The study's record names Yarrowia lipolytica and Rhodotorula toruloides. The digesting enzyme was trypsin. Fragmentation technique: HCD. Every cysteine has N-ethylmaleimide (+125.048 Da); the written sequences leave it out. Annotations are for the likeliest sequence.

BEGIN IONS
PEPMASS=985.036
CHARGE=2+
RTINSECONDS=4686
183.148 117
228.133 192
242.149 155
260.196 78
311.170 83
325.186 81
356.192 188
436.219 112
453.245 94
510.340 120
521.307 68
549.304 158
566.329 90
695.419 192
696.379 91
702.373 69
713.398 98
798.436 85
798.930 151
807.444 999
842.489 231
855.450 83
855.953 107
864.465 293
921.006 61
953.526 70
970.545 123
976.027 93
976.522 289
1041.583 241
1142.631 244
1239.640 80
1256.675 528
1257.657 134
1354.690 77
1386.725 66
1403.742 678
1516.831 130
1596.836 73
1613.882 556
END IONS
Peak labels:
internal LN 228.13
b3+ 242.15
y2+ 260.20
internal LNP 325.19
b4+ 356.19
b5-NH3+ 436.22
b5+ 453.25
y4+ 510.34
b6-NH3+ 549.30
b6+ 566.33
y6+ 695.42
y12++ 702.37
b7+ 713.40
y14-H2O++ 798.44
y14-NH3++ 798.93
y14++ 807.44
y7+ 842.49
y15-NH3++ 855.95
y15++ 864.47
y16++ 921.01
y8-NH3+ 953.53
y8+ 970.55
parent-H2O++ 976.03
parent-NH3++ 976.52
y9+ 1041.58
y10+ 1142.63
y11-NH3+ 1239.64
y11+ 1256.68
y12-NH3+ 1386.73
y12+ 1403.74
y13+ 1516.83
y14+ 1613.88
Match: GALNPIFNTAQFGQHILK (99%)
Mods: none
Monoisotopic mass: 1968.0581 Da
Bond coverage: 13 of 17
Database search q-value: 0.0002
Stretches of unproven order: G1-A2, G13-Q14, H15-I16, L17-K18